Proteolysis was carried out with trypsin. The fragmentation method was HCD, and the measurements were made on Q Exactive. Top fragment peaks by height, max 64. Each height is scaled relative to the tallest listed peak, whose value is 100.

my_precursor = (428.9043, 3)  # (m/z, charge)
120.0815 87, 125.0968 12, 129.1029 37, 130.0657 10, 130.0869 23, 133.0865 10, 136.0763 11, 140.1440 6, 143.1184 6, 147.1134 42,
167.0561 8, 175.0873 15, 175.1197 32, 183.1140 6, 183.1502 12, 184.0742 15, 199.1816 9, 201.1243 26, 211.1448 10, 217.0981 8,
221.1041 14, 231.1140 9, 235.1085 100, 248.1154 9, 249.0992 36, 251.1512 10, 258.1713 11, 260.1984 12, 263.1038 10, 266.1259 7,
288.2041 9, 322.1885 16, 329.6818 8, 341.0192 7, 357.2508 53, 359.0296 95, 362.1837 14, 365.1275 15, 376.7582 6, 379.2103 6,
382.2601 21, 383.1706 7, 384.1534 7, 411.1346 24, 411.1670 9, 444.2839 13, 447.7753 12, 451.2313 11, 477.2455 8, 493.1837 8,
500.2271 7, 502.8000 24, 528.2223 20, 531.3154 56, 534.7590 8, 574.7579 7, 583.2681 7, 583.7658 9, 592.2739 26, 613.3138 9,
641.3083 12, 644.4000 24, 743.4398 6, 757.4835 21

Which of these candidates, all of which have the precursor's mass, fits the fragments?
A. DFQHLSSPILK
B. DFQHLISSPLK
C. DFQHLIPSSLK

Best fit: B

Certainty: very high
Peak assignments: a2 235.1085, imm. F 120.0815, y5 531.3154, y3 357.2508, y1 147.1134, y1-H2O 129.1029, int IS 201.1243, y9-H2O++ 502.8000, y6 644.4000, y1-NH3 130.0869, y7 757.4835, b4 528.2223, y4 444.2839, int PL-CO 183.1502, y8++ 447.7753, b5 641.3083, y2 260.1984, int PL 211.1448, int HL 251.1512, b2 263.1038, a5 613.3138, a4 500.2271, int QH 266.1259, int QHL 379.2103, int IS-H2O 183.1140